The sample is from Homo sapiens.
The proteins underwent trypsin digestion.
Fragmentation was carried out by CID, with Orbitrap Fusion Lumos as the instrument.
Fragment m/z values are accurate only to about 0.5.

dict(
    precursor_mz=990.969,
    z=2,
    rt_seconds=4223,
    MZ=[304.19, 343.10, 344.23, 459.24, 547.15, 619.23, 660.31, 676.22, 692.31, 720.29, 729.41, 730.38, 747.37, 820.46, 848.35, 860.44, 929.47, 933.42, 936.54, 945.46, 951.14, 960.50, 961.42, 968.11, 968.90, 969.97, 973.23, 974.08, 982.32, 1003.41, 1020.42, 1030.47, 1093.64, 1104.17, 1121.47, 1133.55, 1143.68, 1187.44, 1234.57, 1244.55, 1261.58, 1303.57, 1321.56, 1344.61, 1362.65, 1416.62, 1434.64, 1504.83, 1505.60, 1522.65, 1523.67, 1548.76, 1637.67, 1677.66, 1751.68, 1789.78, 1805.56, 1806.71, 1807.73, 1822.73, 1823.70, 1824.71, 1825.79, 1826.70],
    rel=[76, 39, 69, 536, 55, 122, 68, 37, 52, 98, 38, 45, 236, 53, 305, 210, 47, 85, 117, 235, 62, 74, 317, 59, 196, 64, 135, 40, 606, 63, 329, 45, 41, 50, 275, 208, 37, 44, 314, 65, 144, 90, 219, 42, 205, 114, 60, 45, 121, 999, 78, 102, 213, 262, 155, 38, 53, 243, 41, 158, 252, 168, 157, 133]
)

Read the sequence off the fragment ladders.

The precursor m/z of 990.969 at charge 2+ translates to a neutral mass of 1979.923 Da.

y ladder, starting at 19.018 for water plus a proton, read from the C-terminus:
y2 304.19: +285.17 = tentatively E + R, or V + W, order unknown
y4 547.15: +242.96 = tentatively D + Q, or E + N, or G + W, or R + S, order unknown
y5 660.31: +113.16 = L/I
y6 747.37: +87.06 = S
y7 860.44: +113.07 = L/I
y8 1020.42: +159.98 = C(+57.02)
y9 1133.55: +113.13 = L/I
y10 1261.58: +128.03 = Q
y11 1362.65: +101.07 = T
y12 1522.65: +160.00 = C(+57.02)
y13 1637.67: +115.02 = D
Going from the last y ion to the whole peptide (MH+): 343.26 = N with the terminal +229.16

b-ion ladder, read starting at the N-terminus, from a single proton (1.007):
b1 344.23: +343.22 = N with the terminal +229.16
b2 459.24: +115.01 = D
b3 619.23: +159.99 = C(+57.02)
b4 720.29: +101.06 = T
b5 848.35: +128.06 = Q
b6 961.42: +113.07 = L/I
b7 1121.47: +160.05 = C(+57.02)
b8 1234.57: +113.10 = L/I
b9 1321.56: +86.99 = S
b10 1434.64: +113.08 = L/I
b11 1548.76: +114.12 = N
b12 1677.66: +128.90 = E
b13 1806.71: +129.05 = E
Difference between MH+ less water and the last b ion: 156.21 = R

It matches [TMT6plex]-NDC[Carbamidomethyl]TQLC[Carbamidomethyl]LSLNEER, which is 1979.924 Da by calculation. These steps cannot tell L from I.

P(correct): 0.99
Fragment matches:
304.19	y2+
344.23	b1+
459.24	b2+
547.15	y4+
619.23	b3+
660.31	y5+
692.31	a4+
720.29	b4+
729.41	y6-H2O+
730.38	y6-NH3+
747.37	y6+
820.46	a5+
848.35	b5+
860.44	y7+
933.42	a6+
961.42	b6+
982.32	prec-H2O++
1003.41	y8-NH3+
1020.42	y8+
1121.47	b7+
1133.55	y9+
1234.57	b8+
1244.55	y10-NH3+
1261.58	y10+
1303.57	b9-H2O+
1321.56	b9+
1344.61	y11-H2O+
1362.65	y11+
1416.62	b10-H2O+
1434.64	b10+
1505.60	y12-NH3+
1522.65	y12+
1523.67	y12+ isotope
1548.76	b11+
1637.67	y13+
1677.66	b12+
1789.78	b13-NH3+
1806.71	b13+
1807.73	b13+ isotope